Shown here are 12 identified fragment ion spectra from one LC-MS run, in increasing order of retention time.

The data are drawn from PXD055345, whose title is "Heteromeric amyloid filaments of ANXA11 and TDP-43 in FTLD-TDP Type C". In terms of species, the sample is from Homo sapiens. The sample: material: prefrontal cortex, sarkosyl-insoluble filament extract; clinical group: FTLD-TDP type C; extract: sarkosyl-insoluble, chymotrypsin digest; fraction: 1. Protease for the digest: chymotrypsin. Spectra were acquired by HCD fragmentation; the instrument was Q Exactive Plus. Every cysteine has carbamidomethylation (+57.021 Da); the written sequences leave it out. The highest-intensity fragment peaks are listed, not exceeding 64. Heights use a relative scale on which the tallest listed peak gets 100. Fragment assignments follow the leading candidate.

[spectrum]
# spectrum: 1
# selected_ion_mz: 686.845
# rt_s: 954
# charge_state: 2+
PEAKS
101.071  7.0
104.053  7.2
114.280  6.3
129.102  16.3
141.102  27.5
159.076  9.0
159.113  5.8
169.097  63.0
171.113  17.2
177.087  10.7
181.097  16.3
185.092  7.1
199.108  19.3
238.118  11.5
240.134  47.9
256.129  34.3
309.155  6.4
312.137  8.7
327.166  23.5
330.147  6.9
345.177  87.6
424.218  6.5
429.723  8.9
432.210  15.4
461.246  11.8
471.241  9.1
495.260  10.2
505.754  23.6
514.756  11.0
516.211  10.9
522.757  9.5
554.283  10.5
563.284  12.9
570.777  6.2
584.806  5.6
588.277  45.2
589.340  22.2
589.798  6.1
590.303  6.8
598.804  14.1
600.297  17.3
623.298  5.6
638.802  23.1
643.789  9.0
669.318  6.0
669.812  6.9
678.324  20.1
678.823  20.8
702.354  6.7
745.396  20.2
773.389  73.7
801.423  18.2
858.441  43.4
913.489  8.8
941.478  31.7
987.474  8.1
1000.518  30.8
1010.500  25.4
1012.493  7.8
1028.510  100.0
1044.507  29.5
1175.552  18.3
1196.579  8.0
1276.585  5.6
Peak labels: 177.087 y2, 345.177 y4, 432.210 y5, 600.297 y7, 702.354 b7, 773.389 b8, 941.478 b10, 471.241 b10++, 1028.510 b11, 514.756 b11++, 563.284 b12++, 598.804 b13++, 159.076 y2-H2O, 327.166 y4-H2O, 169.097 b2-H2O, 1010.500 b11-H2O, 505.754 b11-H2O++, 554.283 b12-H2O++, 589.798 b13-H2O++, 159.113 a2, 745.396 a8, 913.489 a10, 1000.518 a11, 678.324 parent-NH3++, 185.092 int(SP), 238.118 int(SAP-H2O), 240.134 int(APA), 256.129 int(SAP), 424.218 int(PASPA), 101.071 imm Q, 590.303 b13-H2O++ 13C, 678.823 parent-NH3++ 13C
Candidate peptides:
- SVGRQSSAPASPAAS	90%
Intensity explained: 63%; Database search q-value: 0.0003; Specificity: one end was not made by the enzyme

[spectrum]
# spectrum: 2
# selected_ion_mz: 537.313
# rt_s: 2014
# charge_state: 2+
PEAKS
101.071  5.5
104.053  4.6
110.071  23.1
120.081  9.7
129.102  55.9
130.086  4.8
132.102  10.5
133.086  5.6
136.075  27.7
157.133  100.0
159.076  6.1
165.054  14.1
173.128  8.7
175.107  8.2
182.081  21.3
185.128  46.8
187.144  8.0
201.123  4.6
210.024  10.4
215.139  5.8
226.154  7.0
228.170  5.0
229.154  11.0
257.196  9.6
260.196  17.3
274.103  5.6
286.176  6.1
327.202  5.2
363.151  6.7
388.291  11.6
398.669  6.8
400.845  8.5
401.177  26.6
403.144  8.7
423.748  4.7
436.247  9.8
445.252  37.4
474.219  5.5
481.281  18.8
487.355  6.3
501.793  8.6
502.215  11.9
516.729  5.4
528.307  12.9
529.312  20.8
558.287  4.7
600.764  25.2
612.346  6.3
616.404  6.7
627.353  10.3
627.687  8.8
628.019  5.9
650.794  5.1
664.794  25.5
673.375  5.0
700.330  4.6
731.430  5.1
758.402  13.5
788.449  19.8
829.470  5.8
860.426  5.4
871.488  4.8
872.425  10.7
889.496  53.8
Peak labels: 132.102 y1, 260.196 y2, 388.291 y3, 487.355 y4, 616.404 y5, 731.430 y6, 788.449 y7, 889.496 y8, 445.252 y8++, 501.793 y9++, 185.128 b2, 286.176 b3, 871.488 y8-H2O, 436.247 y8-H2O++, 157.133 a2, 528.307 parent-H2O++, 159.076 int(TG), 187.144 int(LT-CO), 215.139 int(LT), 228.170 int(VK), 257.196 int(KK), 274.103 int(TGD), 403.144 int(TGDE)
Candidate peptides:
- ALTGDEVKKI	99%
Intensity explained: 46%; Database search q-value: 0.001; Specificity: one end was not made by the enzyme

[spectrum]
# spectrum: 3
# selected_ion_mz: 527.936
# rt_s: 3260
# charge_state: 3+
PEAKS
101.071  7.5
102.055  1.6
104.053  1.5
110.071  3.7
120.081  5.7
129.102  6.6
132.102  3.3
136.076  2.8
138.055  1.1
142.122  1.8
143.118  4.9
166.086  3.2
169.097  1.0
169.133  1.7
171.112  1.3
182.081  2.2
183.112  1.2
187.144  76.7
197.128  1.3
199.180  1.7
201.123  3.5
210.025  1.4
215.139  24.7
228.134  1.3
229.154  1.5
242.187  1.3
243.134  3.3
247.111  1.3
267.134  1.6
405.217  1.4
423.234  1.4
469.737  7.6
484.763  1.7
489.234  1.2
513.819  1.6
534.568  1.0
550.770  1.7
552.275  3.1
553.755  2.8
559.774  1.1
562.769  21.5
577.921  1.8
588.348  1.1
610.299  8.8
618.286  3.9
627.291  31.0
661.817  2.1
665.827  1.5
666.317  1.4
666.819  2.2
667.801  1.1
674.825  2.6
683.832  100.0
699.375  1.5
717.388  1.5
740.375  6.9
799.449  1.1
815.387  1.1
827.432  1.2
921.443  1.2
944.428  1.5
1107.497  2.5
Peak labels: 166.086 y1, 267.134 y2, 423.234 y3, 552.275 y4, 469.737 y7++, 562.769 y9++, 627.291 y10++, 683.832 y11++, 740.375 y12++, 215.139 b2, 921.443 y7-NH3, 1107.497 y9-NH3, 618.286 y10-H2O++, 674.825 y11-H2O++, 197.128 b2-H2O, 187.144 a2, 243.134 int(LE), 102.055 imm E, 120.081 imm F
Candidate peptides:
- TLLEGETREERTF isolated at M+1	99%
Intensity explained: 76%; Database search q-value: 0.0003

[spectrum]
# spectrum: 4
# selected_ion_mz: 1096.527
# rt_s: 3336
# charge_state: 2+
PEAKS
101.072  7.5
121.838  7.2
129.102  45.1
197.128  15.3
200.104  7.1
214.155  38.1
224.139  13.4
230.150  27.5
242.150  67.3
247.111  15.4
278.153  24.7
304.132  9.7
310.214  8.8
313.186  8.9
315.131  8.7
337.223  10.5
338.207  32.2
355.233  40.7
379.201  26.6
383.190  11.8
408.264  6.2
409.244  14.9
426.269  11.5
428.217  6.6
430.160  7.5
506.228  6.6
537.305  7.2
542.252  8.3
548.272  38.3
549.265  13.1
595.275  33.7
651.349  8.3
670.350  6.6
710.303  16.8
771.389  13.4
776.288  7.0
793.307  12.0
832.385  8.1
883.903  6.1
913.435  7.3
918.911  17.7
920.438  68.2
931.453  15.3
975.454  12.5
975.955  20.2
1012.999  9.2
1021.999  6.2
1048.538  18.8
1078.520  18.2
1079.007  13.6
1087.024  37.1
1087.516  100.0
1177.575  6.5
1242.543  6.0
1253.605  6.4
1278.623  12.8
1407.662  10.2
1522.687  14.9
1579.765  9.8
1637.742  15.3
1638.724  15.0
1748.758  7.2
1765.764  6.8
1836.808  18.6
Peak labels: 278.153 y2, 379.201 y3, 595.275 y5, 710.303 y6, 920.438 y8, 1048.538 y9, 1177.575 y10, 1278.623 y11, 1407.662 y12, 1522.687 y13, 1765.764 y15, 1836.808 y16, 918.911 y16++, 975.454 y17++, 242.150 b2, 355.233 b3, 426.269 b4, 1748.758 y15-NH3, 224.139 b2-H2O, 337.223 b3-H2O, 338.207 b3-NH3, 408.264 b4-H2O, 409.244 b4-NH3, 537.305 b5-NH3, 651.349 b6-H2O, 1253.605 b11-H2O, 101.072 a1, 214.155 a2, 1087.024 parent-H2O++, 1087.516 parent-NH3++, 200.104 int(AQ), 230.150 int(TK), 313.186 int(IAQ), 315.131 int(AQD), 428.217 int(IAQD), 975.955 y17++ 13C
Candidate peptides:
- QLIAQDN[Deamidated]ETEKPIDSETKM isolated at M+1	90%
Intensity explained: 69%

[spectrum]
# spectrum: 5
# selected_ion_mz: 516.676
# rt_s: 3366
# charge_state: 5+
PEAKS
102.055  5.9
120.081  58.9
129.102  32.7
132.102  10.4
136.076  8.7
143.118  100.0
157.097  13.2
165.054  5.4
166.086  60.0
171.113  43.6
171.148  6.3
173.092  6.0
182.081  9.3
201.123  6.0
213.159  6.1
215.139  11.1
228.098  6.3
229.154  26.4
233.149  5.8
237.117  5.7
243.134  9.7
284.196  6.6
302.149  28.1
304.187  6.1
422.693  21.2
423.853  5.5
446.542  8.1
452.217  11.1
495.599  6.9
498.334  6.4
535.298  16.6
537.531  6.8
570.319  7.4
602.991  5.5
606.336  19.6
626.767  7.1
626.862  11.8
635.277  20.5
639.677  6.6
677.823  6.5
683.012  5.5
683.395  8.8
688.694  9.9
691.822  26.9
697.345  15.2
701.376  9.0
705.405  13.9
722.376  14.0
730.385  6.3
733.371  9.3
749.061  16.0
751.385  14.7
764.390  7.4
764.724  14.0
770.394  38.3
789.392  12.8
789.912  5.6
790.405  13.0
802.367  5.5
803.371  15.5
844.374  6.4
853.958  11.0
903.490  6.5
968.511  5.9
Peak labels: 302.149 y2, 733.371 y12++, 789.912 y13++, 853.958 y14++, 903.490 y15++, 688.694 y17+++, 722.376 y18+++, 751.385 y19+++, 770.394 y20+++, 171.113 b2, 701.376 y12-CH4SO++, 143.118 a2, 102.055 imm E, 136.076 imm Y
Candidate peptides:
- AVVGSTEEVKIGNKM[Oxidation]AKARQYPW isolated at M+1	90%
Intensity explained: 32%; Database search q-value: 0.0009

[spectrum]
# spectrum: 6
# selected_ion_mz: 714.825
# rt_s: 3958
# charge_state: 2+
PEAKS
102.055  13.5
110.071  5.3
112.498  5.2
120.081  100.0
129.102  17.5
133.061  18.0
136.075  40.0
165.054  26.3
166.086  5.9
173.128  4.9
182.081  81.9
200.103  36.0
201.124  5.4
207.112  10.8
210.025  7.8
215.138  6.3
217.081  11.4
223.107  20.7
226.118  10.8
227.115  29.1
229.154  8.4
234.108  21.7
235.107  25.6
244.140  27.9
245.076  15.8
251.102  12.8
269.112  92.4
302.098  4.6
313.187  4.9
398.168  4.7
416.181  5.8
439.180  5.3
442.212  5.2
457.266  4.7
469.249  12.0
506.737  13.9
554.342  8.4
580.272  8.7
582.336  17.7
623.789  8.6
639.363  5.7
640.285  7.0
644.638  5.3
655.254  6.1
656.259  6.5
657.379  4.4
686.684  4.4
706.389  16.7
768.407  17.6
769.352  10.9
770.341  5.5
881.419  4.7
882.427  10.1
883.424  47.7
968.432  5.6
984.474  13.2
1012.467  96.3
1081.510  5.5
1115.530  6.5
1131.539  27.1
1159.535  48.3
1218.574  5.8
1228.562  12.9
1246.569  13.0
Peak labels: 182.081 y1, 269.112 y2, 416.181 y3, 244.140 b2, 469.249 b4, 582.336 b5, 883.424 b8, 442.212 b8++, 1012.467 b9, 506.737 b9++, 1159.535 b10, 580.272 b10++, 1246.569 b11, 623.789 b11++, 251.102 y2-H2O, 398.168 y3-H2O, 227.115 b2-NH3, 1228.562 b11-H2O, 554.342 a5, 984.474 a9, 1131.539 a10, 1218.574 a11, 207.112 int(FS-CO), 217.081 int(ED-CO), 226.118 int(PQ), 235.107 int(FS), 245.076 int(ED), 302.098 int(GED), 102.055 imm E, 120.081 imm F, 136.075 imm Y
Candidate peptides:
- SRPQLGEDEFSY isolated at M+1	99%
Intensity explained: 72%; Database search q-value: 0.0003

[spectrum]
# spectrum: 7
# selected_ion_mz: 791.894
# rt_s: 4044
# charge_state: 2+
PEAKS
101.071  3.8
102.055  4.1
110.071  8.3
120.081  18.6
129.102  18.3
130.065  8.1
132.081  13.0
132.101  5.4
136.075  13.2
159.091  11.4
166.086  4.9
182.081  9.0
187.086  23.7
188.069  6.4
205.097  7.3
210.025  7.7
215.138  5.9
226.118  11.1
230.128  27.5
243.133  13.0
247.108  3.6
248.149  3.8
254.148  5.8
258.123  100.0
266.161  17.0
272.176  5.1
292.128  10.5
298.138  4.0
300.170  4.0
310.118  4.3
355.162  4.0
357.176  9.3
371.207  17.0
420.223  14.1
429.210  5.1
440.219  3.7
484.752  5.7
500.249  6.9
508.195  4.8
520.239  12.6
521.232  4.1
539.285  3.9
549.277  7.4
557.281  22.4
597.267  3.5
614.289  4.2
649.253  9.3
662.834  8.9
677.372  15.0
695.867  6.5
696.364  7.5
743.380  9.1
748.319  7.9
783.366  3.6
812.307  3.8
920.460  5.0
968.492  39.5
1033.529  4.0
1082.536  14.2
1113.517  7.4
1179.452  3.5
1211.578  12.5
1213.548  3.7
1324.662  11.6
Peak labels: 205.097 y1, 292.128 y2, 420.223 y3, 557.281 y4, 743.380 y6, 968.492 y8, 484.752 y8++, 1082.536 y9, 1211.578 y10, 1324.662 y11, 662.834 y11++, 258.123 b2, 371.207 b3, 500.249 b4, 614.289 b5, 187.086 y1-H2O, 597.267 b5-NH3, 230.128 a2, 215.138 int(LE-CO), 226.118 int(PQ), 243.133 int(LE), 266.161 int(HK), 272.176 int(WL-CO), 300.170 int(WL), 357.176 int(LEN), 429.210 int(WLE), 549.277 int(PQSVH), 677.372 int(PQSVHK), 101.071 imm Q, 102.055 imm E, 110.071 imm H, 159.091 imm W
Candidate peptides:
- AWLENPQSVHKSW isolated at M+1	99%
Intensity explained: 67%; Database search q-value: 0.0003

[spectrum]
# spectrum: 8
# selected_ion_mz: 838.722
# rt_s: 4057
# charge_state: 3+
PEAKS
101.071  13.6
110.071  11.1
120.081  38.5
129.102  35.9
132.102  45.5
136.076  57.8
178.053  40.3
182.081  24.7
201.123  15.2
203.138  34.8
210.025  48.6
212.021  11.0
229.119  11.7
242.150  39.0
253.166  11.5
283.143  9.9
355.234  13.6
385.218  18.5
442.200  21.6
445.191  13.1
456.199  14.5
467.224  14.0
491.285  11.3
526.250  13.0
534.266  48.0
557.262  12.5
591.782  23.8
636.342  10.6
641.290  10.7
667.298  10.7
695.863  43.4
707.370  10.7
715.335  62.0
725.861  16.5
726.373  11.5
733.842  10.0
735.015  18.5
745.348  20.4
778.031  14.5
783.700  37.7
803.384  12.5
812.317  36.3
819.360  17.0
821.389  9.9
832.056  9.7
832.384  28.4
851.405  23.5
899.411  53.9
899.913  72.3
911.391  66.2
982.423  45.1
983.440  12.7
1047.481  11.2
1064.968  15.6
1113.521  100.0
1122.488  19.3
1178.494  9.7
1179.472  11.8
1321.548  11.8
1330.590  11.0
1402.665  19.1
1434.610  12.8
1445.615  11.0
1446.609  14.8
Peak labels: 182.081 y1, 467.224 y3, 667.298 y5, 534.266 y8++, 591.782 y9++, 899.411 y16++, 385.218 b3, 715.335 b6, 1047.481 b10, 1330.590 b13, 1445.615 b14, 253.166 b2-NH3, 442.200 b9-NH3++, 832.056 parent-H2O+++, 832.384 parent-NH3+++, 101.071 imm Q, 120.081 imm F, 136.076 imm Y, 899.913 y16++ 13C, 1446.609 b14 13C
Candidate peptides:
- LRDSQDAGGFGPEDRLMAEREY isolated at M+2	90%
Intensity explained: 36%; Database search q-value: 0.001

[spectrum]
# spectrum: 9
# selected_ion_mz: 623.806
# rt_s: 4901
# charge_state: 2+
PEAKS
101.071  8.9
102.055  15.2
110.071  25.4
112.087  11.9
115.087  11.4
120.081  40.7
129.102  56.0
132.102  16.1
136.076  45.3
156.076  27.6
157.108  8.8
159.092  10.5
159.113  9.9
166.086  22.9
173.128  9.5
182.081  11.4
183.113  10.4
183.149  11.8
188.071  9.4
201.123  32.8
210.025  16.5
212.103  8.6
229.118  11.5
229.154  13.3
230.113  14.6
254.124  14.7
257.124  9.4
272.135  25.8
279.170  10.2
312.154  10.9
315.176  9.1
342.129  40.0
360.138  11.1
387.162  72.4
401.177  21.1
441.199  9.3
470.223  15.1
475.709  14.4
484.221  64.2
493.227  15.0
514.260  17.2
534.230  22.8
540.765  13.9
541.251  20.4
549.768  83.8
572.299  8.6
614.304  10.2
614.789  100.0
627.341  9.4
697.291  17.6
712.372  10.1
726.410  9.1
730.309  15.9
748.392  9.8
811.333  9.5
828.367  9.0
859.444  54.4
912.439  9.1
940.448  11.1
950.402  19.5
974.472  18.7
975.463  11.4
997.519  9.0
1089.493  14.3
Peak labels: 166.086 y1, 279.170 y2, 712.372 y5, 859.444 y6, 974.472 y7, 1089.493 y8, 272.135 b2, 387.162 b3, 534.230 b4, 697.291 b5, 811.333 b6, 484.221 b7++, 540.765 b8++, 254.124 b2-H2O, 950.402 b7-NH3, 475.709 b7-NH3++, 614.304 parent-H2O++, 614.789 parent-NH3++, 112.087 imm R-NH3, 120.081 imm F, 136.076 imm Y
Candidate peptides:
- RDDFYNRLF isolated at M+1	99%
Intensity explained: 47%; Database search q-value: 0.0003

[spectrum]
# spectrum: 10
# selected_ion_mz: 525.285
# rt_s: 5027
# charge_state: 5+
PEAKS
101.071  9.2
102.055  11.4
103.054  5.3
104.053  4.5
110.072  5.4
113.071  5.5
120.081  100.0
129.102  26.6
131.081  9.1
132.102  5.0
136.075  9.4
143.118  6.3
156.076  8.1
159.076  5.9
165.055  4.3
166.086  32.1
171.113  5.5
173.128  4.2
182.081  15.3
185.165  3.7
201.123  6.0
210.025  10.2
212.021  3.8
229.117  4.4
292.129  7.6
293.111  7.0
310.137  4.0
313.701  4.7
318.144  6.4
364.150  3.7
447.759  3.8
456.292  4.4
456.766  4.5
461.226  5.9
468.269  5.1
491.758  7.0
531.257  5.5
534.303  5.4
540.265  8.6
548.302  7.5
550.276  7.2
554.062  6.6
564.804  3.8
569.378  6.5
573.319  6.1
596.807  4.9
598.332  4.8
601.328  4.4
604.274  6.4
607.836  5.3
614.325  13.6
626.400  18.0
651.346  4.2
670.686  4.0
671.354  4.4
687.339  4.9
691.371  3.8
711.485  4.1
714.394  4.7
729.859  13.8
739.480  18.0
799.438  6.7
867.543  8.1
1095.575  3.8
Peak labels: 166.086 y1, 159.076 b2, 614.325 b6, 671.354 b7, 799.438 b8, 456.766 b9++, 564.804 b11++, 729.859 b14++, 714.394 b20+++, 364.150 y3-NH3, 447.759 b9-H2O++, 131.081 a2, 101.071 imm Q, 102.055 imm E, 120.081 imm F
Candidate peptides:
- GTIRADGKISEQSDAKLKEIVTNF isolated at M+2	85%
Intensity explained: 40%; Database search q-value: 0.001

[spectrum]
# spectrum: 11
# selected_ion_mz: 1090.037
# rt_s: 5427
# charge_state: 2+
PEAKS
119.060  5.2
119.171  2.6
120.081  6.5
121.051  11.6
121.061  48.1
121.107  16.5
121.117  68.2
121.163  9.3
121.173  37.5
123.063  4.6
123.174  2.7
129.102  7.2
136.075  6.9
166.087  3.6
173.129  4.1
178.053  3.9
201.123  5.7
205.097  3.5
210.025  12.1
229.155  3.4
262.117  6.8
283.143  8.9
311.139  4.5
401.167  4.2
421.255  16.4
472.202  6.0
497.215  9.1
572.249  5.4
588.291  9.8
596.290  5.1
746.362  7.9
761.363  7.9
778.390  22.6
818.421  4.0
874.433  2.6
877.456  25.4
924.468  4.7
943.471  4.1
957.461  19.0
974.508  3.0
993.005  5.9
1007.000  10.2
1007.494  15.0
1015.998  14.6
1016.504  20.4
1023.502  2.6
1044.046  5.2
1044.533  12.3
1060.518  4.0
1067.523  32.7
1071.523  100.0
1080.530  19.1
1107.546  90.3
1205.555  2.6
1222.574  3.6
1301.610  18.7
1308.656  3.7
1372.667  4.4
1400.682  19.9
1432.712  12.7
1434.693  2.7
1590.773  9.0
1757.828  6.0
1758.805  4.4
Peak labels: 166.087 y1, 421.255 y3, 778.390 y6, 877.456 y7, 1107.546 y9, 1222.574 y10, 1432.712 y12, 1590.773 y14, 924.468 y16++, 588.291 b5, 746.362 b7, 1071.523 b10, 1301.610 b12, 1400.682 b13, 1757.828 b16, 957.461 b17++, 1007.000 b18++, 761.363 y6-NH3, 1205.555 y10-NH3, 1080.530 parent-H2O++, 120.081 imm F, 1007.494 b18++ 13C
Candidate peptides:
- VACTRGTPLDTEVPMERVF isolated at M+1	99%
Intensity explained: 50%; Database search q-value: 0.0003

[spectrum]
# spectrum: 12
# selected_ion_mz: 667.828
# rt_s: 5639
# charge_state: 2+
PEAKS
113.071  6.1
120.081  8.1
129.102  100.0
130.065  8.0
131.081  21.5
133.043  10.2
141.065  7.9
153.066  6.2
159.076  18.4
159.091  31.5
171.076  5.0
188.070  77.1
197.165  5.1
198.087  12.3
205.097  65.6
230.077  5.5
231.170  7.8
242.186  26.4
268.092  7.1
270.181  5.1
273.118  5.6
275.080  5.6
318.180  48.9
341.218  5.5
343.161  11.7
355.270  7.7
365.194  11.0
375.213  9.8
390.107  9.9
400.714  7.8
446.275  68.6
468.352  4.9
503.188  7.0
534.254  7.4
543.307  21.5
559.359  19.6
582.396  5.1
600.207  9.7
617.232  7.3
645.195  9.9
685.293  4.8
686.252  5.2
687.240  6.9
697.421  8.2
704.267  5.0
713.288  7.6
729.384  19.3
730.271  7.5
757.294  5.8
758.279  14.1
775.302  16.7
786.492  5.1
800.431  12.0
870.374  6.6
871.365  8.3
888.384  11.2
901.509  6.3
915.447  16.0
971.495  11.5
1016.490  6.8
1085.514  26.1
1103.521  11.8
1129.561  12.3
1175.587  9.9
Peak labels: 205.097 y1, 318.180 y2, 446.275 y3, 559.359 y4, 786.492 y6, 901.509 y7, 1175.587 y10, 159.076 b2, 273.118 b4, 775.302 b8, 888.384 b9, 1016.490 b10, 1129.561 b11, 141.065 b2-H2O, 198.087 b3-H2O, 645.195 b7-NH3, 757.294 b8-H2O, 758.279 b8-NH3, 870.374 b9-H2O, 871.365 b9-NH3, 131.081 a2, 230.077 int(DN), 242.186 int(IK), 275.080 int(GGC), 341.218 int(NLI), 343.161 int(DNL), 355.270 int(LIK), 390.107 int(CDN), 468.352 int(LIKL), 503.188 int(CDNL), 133.043 imm C(cam), 159.091 imm W
Candidate peptides:
- ASGGCDNLIKLW isolated at M+1	90%
Intensity explained: 53%; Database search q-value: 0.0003